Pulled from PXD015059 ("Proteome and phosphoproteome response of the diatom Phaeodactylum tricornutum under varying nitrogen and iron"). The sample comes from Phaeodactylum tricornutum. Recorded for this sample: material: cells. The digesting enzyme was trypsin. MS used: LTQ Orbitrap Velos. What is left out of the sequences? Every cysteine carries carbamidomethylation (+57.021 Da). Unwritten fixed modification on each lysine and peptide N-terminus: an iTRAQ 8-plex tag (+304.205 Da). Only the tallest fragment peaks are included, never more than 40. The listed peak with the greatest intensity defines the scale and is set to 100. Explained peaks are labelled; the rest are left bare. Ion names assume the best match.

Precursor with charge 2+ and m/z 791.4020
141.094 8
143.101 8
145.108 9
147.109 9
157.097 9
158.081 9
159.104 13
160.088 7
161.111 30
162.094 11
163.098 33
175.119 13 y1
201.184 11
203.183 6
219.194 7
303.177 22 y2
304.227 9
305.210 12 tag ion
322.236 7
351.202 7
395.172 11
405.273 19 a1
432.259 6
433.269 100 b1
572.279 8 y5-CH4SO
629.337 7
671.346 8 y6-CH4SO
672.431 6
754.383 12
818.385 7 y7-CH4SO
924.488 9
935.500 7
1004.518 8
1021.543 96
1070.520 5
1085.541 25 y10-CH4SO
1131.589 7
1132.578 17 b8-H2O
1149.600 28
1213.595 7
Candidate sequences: {"QPGIM[+15.9949]VGM[+15.9949]EQR": "highly likely"}
Precursor mass error: -4.0 ppm | Matched intensity: 36% | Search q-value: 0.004 | Neutral mass: 1580.789 Da | Order not shown by the fragments: P2-E9